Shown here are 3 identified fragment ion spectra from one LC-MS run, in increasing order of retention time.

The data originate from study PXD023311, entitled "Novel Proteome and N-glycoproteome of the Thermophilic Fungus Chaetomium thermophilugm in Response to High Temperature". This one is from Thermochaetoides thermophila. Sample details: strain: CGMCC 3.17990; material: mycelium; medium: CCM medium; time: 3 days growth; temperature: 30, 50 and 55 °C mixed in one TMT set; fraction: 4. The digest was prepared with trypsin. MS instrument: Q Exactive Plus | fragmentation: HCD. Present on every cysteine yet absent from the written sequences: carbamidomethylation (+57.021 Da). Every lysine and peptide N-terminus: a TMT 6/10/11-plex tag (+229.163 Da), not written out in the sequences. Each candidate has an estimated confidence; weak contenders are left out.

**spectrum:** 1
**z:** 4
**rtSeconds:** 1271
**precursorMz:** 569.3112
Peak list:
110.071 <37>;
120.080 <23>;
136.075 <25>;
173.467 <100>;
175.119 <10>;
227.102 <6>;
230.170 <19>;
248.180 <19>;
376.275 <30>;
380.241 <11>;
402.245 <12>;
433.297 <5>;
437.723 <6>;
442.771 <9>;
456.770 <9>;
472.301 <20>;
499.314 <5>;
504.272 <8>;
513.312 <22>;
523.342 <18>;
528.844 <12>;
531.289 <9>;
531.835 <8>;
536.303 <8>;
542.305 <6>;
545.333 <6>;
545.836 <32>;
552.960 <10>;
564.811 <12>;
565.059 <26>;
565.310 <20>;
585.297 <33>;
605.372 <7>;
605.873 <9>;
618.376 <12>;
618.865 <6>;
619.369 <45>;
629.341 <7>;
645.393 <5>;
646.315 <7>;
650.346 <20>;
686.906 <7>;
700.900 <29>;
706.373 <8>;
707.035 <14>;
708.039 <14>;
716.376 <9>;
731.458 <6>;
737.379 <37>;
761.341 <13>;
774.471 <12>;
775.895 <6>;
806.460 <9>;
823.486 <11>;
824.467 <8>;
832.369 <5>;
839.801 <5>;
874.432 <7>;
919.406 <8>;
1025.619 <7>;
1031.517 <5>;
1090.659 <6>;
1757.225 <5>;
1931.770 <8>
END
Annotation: 376.275 (y1 +K), 536.303 (y2 +C), 650.346 (y3 +N), 737.379 (y4 +S), 874.432 (y5 +H), 437.723 (y5 2+), 380.241 (b3 2+ +KGD), 472.301 (b5 2+ +LA), 1090.659 (b6 +F), 545.836 (b6 2+), 619.369 (b7 2+ +F), 700.900 (b8 2+ +Y), 542.305 (b10 3+ +HS), 564.811 (prec-H2O 4+), 565.059 (prec-NH3 4+), 110.071 (imm H), 120.080 (imm F), 136.075 (imm Y), 230.170 (tag ion), 565.310 (prec-NH3 4+ iso1)
Candidate: KGDLAFFYHSNCK
Certainty: secure
Not ruled out: none found

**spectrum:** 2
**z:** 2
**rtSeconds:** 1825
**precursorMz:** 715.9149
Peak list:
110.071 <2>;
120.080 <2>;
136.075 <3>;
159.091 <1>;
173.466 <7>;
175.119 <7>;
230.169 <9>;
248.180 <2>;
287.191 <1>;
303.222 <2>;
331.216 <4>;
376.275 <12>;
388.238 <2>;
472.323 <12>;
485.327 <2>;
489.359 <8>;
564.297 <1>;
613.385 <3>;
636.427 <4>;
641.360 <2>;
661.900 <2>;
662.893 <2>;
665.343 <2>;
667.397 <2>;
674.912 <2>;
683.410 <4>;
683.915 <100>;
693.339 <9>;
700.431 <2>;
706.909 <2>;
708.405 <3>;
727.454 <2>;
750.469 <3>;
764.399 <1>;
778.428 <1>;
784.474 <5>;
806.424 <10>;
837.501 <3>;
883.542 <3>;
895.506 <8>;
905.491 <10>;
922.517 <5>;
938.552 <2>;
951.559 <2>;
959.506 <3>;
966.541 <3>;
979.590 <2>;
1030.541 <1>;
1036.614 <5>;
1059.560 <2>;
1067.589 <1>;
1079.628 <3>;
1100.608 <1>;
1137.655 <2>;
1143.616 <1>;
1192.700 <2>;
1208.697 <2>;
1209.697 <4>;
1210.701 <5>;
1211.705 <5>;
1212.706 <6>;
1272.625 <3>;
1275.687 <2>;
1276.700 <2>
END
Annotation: 175.119 (y1 +R), 472.323 (y4 +ALL), 700.431 (y6 +LD), 1100.608 (y10), 331.216 (b1 +T), 388.238 (b2 +G), 959.506 (b7), 1030.541 (b8 +A), 1143.616 (b9 +L), 683.410 (y6-NH3), 979.590 (y9-CH4SO), 1036.614 (y10-CH4SO), 667.397 (b5-CH4SO), 895.506 (b7-CH4SO), 966.541 (b8-CH4SO), 1079.628 (b9-CH4SO), 303.222 (a1), 683.915 (prec-CH4SO 2+), 706.909 (prec-H2O 2+), 230.169 (tag ion)
Candidate: TGPM[+15.9949]VLDALLR
Certainty: probable
Not ruled out: none found

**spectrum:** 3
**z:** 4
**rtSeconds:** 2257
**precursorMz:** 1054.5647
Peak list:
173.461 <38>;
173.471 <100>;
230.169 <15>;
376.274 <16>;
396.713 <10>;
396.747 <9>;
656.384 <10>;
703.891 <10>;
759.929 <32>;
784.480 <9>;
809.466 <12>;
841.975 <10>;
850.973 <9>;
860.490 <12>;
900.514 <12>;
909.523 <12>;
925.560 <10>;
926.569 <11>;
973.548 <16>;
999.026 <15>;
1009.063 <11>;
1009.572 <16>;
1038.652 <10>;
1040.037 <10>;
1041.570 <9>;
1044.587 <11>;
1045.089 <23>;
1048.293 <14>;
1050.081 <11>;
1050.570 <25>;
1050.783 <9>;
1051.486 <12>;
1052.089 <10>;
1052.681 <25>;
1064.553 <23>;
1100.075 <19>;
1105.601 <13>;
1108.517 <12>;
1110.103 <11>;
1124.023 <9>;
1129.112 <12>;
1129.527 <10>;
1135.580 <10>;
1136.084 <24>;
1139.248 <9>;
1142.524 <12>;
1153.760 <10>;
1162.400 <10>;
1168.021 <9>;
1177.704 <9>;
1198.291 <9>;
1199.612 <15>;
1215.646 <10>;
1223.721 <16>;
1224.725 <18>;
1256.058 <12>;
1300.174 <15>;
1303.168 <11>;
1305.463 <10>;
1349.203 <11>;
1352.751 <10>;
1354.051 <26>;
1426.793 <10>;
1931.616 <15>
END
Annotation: 376.274 (y1 +K), 656.384 (y7 2+), 1426.793 (y8 +D), 999.026 (y14 2+), 1064.553 (y15 2+ +M), 1100.075 (y16 2+ +A), 1135.580 (y17 2+ +A), 1199.612 (y18 2+ +Q), 1349.203 (y21 2+ +VTV), 759.929 (b10 2+), 809.466 (b11 2+ +V), 909.523 (b13 2+ +TV), 973.548 (b14 2+ +Q), 1009.063 (b15 2+ +A), 1044.587 (b16 2+ +A), 1110.103 (b17 2+ +M), 1303.168 (b21 2+), 850.973 (b12-H2O 2+), 900.514 (b13-H2O 2+), 230.169 (tag ion), 1009.572 (b15 2+ iso1), 1045.089 (b16 2+ iso1), 1136.084 (y17 2+ iso1)
Candidate: AAFDEGKDLLVTVQAAMGEEAAIDFKENTSK
Certainty: probable
Not ruled out: none found